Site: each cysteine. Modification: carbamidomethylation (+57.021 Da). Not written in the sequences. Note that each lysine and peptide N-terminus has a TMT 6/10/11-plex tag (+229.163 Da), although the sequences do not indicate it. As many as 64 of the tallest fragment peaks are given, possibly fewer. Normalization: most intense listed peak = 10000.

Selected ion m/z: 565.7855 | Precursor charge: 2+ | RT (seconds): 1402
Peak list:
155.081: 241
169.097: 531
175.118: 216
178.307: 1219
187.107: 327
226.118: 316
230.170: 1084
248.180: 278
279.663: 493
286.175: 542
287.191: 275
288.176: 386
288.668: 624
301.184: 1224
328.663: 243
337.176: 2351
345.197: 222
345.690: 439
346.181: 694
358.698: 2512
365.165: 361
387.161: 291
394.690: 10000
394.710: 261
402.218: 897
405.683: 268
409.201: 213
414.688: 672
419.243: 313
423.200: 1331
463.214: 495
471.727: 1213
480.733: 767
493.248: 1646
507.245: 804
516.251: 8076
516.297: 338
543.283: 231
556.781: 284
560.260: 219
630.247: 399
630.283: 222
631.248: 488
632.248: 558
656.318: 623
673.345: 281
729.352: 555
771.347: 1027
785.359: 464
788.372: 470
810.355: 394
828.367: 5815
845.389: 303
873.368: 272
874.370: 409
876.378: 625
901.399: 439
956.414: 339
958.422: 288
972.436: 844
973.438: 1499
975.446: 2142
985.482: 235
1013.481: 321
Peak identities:
155.08 → internal-GP
169.10 → internal-PA
226.12 → internal-GPA
230.17 → cleaved tag
286.18 → y3
287.19 → b1
328.66 → b4-NH3 2+
337.18 → b4 2+
387.16 → internal-DRD
394.69 → b5 2+
402.22 → b2
414.69 → b6-NH3 2+
423.20 → b6 2+
463.21 → b7-NH3 2+
471.73 → b7 2+
507.25 → b8 2+
556.78 → p-H2O 2+
656.32 → b4-NH3
673.35 → b4
729.35 → y7
771.35 → b5-NH3
788.37 → b5
828.37 → b6-NH3
845.39 → b6
985.48 → a8
1013.48 → b8
Hits:
1. GDRDDGPAV (prob. 99%)
PTMs: only the fixed ones
Elemental formula: C43[13C]4H76N13[15N]O18
Calculated mass: 1129.5567 Da
Error: -0.2 ppm
Source protein: Plastin-1 (Pls1, Q3V0K9)
Location: 312-320
Organism: Mus musculus
Observed mass: 1129.556 Da

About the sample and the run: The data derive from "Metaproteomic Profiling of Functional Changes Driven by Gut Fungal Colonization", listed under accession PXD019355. The sample was obtained from Mus musculus. Sample conditions: material: jejunal tissue. Cleaved with trypsin. Which instrument and fragmentation? Orbitrap Fusion Lumos and HCD.